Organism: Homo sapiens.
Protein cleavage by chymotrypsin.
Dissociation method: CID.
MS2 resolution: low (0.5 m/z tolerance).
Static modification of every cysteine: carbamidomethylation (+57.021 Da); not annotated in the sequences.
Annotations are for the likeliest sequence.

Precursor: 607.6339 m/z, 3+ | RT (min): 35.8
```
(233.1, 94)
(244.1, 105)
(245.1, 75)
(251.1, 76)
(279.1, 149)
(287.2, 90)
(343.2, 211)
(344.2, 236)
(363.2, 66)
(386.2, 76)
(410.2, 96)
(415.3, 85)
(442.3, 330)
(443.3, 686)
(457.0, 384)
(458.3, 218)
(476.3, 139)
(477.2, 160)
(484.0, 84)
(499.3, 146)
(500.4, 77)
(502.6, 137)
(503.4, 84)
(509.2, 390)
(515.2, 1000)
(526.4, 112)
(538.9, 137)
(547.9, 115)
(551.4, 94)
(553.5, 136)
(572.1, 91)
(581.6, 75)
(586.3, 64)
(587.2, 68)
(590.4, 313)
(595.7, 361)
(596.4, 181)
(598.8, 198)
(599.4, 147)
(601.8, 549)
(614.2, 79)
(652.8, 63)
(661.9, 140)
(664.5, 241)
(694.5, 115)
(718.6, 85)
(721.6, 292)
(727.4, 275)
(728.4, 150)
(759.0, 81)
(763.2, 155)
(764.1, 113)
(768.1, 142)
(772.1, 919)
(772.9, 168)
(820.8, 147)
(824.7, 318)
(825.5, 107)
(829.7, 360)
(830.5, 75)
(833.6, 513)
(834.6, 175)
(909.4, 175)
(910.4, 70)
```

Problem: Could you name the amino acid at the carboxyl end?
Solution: The residue is histidine (H).

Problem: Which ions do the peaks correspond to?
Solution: 287.2: y(2) +MH | 386.2: y(3) +V | 499.3: y(4) +I | 614.2: y(5) +D | 727.4: y(6) +L | 457.0: y(8)++ +GK | 664.5: y(12)++ | 443.3: y(12)+++ | 721.6: y(13)++ +N | 772.1: y(14)++ +T | 515.2: y(14)+++ | 829.7: y(15)++ +D | 553.5: y(15)+++ | 279.1: b(2) +YD | 909.4: b(8) | 484.0: b(9)++ +G | 547.9: b(10)++ +K | 661.9: b(12)++ +LD | 718.6: b(13)++ +I | 768.1: b(14)++ +V | 833.6: b(15)++ +M | 476.3: b(4)-H2O | 477.2: b(4)-NH3 | 538.9: b(10)-H2O++ | 652.8: b(12)-H2O++ | 759.0: b(14)-H2O++ | 251.1: a(2) | 601.8: precursor-H2O+++ | 728.4: y(6) M+1 | 910.4: b(8) M+1

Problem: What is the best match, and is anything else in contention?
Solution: YDTNTGKEGKLDIVMH, probability 99%

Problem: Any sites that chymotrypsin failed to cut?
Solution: Cleavage did not occur after Y1 and L11; the total is 2.

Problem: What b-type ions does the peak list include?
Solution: b2, b8, b9, b10, b12, b13, b14 and b15.

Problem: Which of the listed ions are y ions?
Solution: y2, y3, y4, y5, y6, y8, y12, y13, y14 and y15.